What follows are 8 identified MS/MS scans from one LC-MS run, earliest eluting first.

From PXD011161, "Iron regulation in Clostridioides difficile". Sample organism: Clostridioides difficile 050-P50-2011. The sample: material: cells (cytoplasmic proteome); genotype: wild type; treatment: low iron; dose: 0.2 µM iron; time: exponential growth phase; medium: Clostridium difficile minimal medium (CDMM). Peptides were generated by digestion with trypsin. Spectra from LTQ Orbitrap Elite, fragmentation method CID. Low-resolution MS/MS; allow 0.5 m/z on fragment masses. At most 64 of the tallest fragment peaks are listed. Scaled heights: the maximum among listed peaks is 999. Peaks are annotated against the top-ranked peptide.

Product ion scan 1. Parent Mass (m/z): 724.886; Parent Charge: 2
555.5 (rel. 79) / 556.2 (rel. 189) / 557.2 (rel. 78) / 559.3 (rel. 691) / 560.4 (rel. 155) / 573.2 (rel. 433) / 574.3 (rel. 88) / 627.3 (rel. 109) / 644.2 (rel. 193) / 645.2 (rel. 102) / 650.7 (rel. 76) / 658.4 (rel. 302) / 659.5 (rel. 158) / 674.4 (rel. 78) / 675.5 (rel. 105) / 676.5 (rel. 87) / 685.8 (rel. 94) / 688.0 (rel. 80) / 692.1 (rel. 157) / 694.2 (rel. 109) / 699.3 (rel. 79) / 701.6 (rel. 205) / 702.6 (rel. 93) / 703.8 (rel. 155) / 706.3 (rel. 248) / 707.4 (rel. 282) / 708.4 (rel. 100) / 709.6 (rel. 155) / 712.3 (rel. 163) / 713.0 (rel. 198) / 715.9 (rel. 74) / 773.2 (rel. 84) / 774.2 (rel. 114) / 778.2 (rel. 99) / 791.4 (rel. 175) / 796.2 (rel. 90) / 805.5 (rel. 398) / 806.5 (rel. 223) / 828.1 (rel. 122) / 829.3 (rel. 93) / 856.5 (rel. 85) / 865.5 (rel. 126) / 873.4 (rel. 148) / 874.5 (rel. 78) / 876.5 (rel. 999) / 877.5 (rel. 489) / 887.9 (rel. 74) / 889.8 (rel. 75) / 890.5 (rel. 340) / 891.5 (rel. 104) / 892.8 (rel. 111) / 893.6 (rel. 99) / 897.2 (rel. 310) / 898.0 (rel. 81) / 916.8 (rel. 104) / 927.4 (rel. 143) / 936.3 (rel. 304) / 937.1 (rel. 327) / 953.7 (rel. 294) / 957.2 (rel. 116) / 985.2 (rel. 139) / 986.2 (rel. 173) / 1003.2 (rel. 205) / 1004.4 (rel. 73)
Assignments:
ion	m/z
y5	559.3
y6	658.4
y7	805.5
y8	876.5
b5	573.2
b7	791.4
b8	890.5
b5-NH3	556.2
b6-NH3	627.3
b8-NH3	873.4
p-H2O²⁺	715.9
b5-NH3 M+1	557.2
y5 M+1	560.4
b5 M+1	574.3
y6 M+1	659.5
y7 M+1	806.5
b8-NH3 M+1	874.5
y8 M+1	877.5
b8 M+1	891.5
Assignment: SEENIAFVPLTTK
Confidence: 90%
Close rivals: none found

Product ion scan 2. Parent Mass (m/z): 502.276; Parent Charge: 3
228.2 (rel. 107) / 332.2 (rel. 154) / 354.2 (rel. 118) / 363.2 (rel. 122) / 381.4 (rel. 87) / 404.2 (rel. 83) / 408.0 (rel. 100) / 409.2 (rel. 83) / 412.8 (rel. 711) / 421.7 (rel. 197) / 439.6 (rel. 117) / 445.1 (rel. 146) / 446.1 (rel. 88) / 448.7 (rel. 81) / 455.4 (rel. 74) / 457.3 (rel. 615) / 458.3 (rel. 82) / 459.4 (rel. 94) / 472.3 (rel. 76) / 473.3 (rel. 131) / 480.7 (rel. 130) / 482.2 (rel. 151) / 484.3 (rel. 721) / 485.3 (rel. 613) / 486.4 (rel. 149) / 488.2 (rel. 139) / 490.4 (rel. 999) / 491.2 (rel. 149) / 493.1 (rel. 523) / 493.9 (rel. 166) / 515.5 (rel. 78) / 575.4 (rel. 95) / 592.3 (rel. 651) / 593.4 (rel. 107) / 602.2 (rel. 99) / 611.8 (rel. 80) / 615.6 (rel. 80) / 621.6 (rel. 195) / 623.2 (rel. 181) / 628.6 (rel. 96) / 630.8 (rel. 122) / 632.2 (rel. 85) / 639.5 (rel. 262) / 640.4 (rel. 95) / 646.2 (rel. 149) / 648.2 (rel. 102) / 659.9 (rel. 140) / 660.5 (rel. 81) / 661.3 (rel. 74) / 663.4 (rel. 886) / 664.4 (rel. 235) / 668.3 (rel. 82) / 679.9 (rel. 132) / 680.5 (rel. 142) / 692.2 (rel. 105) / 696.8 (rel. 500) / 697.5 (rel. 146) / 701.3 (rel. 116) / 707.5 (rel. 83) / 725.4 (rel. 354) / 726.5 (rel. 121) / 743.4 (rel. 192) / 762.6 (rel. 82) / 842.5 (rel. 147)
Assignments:
ion	m/z
y5	592.3
y6	663.4
y13²⁺	639.5
b2	228.2
b4	455.4
b8	743.4
b9	842.5
b9²⁺	421.7
b10²⁺	457.3
b14²⁺	679.9
y5-NH3	575.4
b8-H2O	725.4
b9-H2O²⁺	412.8
a5	484.3
y5 M+1	593.4
y6 M+1	664.4
b8-H2O M+1	726.5
Assignment: NLNLGGSSVAFNAIK
Confidence: 90%
Close rivals: none found

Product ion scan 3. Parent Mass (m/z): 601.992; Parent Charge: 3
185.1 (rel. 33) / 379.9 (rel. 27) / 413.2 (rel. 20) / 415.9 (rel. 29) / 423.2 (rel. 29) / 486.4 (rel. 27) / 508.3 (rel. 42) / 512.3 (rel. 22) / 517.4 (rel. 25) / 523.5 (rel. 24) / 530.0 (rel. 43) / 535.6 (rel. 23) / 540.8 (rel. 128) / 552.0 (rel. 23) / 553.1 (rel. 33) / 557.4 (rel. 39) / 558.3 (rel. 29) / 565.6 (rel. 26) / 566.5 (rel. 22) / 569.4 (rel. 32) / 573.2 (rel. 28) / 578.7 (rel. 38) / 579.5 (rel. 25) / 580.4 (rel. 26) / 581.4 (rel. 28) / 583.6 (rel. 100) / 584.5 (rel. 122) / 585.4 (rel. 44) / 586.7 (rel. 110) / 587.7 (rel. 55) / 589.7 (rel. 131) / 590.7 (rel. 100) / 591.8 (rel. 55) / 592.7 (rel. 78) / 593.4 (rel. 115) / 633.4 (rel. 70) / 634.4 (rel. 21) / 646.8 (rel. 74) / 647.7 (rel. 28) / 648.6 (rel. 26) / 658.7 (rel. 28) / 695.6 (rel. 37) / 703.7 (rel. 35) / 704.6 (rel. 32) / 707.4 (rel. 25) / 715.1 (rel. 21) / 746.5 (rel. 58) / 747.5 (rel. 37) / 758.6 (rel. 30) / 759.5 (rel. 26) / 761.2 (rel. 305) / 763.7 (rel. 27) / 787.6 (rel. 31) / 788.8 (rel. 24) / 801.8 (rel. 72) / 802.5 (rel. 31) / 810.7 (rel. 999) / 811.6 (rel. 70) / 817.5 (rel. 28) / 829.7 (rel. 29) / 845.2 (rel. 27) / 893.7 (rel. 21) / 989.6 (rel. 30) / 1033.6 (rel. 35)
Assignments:
ion	m/z
y6	633.4
y7	746.5
y10²⁺	589.7
y11²⁺	646.8
y13²⁺	761.2
y14²⁺	810.7
y14³⁺	540.8
b2	185.1
b5	512.3
b10²⁺	586.7
y6 M+1	634.4
y7 M+1	747.5
Assignment: AIVDINREFLDTNGVK
Confidence: 99%
Close rivals: none found

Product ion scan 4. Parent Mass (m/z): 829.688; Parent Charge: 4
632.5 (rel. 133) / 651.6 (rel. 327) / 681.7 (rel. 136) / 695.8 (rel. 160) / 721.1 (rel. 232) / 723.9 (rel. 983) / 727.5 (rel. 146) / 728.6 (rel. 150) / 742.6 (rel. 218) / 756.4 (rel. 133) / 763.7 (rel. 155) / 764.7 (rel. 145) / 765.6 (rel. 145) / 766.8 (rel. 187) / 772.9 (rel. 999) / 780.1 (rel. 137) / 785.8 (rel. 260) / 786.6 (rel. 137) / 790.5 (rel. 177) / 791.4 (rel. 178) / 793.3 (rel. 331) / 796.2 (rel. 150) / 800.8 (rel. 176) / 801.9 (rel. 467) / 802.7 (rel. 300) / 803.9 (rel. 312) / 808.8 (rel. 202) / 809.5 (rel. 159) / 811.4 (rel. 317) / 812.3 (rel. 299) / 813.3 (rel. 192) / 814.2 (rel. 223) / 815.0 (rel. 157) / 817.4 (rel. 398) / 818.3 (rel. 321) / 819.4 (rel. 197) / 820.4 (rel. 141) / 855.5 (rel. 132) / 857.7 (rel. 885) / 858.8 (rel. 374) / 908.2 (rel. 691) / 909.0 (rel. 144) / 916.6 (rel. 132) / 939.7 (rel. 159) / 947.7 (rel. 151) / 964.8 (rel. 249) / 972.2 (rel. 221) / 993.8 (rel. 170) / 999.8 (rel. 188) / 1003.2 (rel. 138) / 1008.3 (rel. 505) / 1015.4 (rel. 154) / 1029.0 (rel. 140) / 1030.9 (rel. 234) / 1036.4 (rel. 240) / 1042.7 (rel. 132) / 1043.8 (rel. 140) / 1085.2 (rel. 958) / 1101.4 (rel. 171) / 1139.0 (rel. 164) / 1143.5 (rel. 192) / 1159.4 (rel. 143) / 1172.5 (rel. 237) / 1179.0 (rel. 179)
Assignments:
ion	m/z
y10	1101.4
y16²⁺	857.7
y17²⁺	908.2
y18²⁺	964.8
y19²⁺	1008.3
y20²⁺	1043.8
b8	916.6
b12²⁺	651.6
b15²⁺	801.9
b19²⁺	1003.2
Assignment: ILDAKDLFVSQASLTGESEPIEKTPNVSAQK
Confidence: 90%
Close rivals: none found

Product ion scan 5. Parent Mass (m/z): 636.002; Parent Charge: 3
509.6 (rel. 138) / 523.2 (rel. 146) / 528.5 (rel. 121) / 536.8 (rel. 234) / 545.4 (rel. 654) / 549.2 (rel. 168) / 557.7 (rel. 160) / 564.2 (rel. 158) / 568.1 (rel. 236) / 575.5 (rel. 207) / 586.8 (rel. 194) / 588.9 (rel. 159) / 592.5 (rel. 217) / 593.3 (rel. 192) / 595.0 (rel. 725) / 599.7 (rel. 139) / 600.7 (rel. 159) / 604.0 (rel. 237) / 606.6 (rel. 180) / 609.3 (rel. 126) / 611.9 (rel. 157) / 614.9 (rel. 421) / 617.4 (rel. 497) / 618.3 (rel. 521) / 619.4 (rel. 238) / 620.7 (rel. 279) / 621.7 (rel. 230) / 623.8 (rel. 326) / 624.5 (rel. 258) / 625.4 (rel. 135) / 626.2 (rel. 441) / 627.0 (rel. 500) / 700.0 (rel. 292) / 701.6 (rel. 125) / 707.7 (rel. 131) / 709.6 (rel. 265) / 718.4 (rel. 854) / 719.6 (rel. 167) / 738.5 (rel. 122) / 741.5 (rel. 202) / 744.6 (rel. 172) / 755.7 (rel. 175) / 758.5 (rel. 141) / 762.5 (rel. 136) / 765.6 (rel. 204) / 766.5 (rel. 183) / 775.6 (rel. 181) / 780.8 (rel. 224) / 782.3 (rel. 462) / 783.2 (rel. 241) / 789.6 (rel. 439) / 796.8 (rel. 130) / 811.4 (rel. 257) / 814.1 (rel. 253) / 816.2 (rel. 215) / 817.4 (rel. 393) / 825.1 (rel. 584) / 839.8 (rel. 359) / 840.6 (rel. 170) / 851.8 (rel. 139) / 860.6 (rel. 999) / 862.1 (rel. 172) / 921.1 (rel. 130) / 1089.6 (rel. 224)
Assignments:
ion	m/z
y6	718.4
y7	817.4
y13²⁺	789.6
y14²⁺	825.1
y15²⁺	860.6
b10	1089.6
b10²⁺	545.4
b11²⁺	595.0
Assignment: DAAAEKLYNLVNTQLDK
Confidence: 99%
Close rivals: none found

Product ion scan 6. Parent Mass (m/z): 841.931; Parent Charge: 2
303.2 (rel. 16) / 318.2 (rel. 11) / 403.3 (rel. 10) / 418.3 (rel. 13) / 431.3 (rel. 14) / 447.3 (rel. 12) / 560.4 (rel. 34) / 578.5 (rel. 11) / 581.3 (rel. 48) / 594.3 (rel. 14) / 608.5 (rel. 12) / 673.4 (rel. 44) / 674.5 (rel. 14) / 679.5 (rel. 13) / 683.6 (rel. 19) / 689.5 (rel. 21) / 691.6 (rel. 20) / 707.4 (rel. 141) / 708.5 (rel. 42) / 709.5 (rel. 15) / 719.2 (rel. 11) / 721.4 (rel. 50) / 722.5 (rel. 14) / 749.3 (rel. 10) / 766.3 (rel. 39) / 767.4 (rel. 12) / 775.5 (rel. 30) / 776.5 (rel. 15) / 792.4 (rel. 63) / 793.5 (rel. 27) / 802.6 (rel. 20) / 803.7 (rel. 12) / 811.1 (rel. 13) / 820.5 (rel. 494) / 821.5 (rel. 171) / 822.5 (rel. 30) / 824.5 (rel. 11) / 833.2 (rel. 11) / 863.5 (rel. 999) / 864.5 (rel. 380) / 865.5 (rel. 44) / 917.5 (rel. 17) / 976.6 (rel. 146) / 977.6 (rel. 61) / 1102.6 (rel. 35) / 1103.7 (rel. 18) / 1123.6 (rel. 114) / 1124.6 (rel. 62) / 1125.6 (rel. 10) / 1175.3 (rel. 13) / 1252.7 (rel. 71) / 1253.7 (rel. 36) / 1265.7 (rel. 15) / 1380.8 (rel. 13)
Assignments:
ion	m/z
y2	303.2
y3	418.3
y4	581.3
y6	766.3
y7	863.5
y8	976.6
y9	1123.6
y10	1252.7
b5	560.4
b6	707.4
b7	820.5
b8	917.5
b10	1102.6
b11	1265.7
b6-H2O	689.5
b6 M+1	708.5
y6 M+1	767.4
b7 M+1	821.5
y7 M+1	864.5
y8 M+1	977.6
b10 M+1	1103.7
y9 M+1	1124.6
y10 M+1	1253.7
Assignment: VFAIEFLPGQYDQR
Confidence: 99%
Close rivals: none found

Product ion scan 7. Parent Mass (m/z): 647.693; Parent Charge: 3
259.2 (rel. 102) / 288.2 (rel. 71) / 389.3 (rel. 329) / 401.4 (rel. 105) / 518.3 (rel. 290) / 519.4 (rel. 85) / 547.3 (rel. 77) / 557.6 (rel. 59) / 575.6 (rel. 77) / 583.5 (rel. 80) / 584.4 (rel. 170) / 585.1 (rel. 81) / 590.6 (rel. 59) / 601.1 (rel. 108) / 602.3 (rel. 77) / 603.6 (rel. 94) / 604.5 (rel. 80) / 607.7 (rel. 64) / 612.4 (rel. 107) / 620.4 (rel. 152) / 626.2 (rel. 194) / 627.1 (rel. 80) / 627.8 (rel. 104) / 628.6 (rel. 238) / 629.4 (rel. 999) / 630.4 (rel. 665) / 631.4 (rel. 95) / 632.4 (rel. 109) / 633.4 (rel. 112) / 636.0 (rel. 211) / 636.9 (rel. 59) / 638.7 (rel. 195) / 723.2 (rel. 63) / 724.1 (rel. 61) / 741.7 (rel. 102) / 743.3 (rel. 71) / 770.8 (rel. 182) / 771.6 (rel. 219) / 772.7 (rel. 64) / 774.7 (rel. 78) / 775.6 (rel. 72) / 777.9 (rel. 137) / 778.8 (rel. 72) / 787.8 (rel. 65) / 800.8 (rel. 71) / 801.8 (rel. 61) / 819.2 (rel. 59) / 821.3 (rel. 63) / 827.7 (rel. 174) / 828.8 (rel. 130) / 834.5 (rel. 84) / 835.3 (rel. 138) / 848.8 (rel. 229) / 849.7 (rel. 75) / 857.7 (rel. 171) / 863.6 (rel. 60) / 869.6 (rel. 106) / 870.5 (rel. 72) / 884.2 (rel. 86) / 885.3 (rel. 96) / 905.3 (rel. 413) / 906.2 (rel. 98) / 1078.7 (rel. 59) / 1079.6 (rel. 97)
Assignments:
ion	m/z
y2	288.2
y3	401.4
y5	628.6
y15²⁺	857.7
b8	869.6
b10²⁺	557.6
b15²⁺	827.7
b16²⁺	884.2
y15-H2O²⁺	848.8
y16-H2O²⁺	905.3
y10²⁺ or b11²⁺	601.1
y6 or b7	741.7
b8 M+1	870.5
Assignment: NLGLETIQDESLNIIIR
Confidence: 99%
Close rivals: none found

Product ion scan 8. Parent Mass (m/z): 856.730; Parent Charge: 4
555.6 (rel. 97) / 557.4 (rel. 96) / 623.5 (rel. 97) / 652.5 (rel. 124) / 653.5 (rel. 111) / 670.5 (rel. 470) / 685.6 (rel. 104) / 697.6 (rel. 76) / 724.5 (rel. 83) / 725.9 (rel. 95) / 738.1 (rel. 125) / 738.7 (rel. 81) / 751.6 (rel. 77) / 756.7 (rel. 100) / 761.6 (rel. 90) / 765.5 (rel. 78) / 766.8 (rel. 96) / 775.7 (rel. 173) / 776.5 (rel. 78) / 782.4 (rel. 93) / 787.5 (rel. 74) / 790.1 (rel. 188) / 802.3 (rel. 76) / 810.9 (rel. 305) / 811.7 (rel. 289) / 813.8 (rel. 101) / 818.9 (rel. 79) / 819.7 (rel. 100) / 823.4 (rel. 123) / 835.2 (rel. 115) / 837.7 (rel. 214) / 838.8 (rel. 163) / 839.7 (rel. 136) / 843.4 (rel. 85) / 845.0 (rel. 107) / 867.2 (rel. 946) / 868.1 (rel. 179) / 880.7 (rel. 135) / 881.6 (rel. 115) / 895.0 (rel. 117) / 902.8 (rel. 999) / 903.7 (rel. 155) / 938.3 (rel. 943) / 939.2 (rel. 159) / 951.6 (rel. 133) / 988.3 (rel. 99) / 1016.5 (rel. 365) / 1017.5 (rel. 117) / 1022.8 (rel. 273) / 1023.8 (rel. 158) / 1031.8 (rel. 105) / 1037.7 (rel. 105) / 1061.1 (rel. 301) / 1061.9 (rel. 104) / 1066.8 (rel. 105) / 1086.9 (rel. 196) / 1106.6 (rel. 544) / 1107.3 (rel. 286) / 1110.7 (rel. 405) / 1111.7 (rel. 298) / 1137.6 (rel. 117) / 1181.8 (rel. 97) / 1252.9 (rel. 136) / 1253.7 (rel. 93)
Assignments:
ion	m/z
y7	685.6
y8	756.7
y9	843.4
y12	1110.7
y13	1181.8
y14	1252.9
y18²⁺	818.9
y19²⁺	867.2
y20²⁺	902.8
y21²⁺	938.3
y23²⁺	1016.5
b5	557.4
b6	670.5
b8	880.7
b10	1066.8
b11	1137.6
b14²⁺	697.6
b23²⁺	1086.9
b6-H2O	652.5
y12 M+1	1111.7
y14 M+1	1253.7
Assignment: NISLEIPLSVAGQAGVAAPVANVAAPVASAAAEVAPK
Confidence: 90%
Close rivals: none found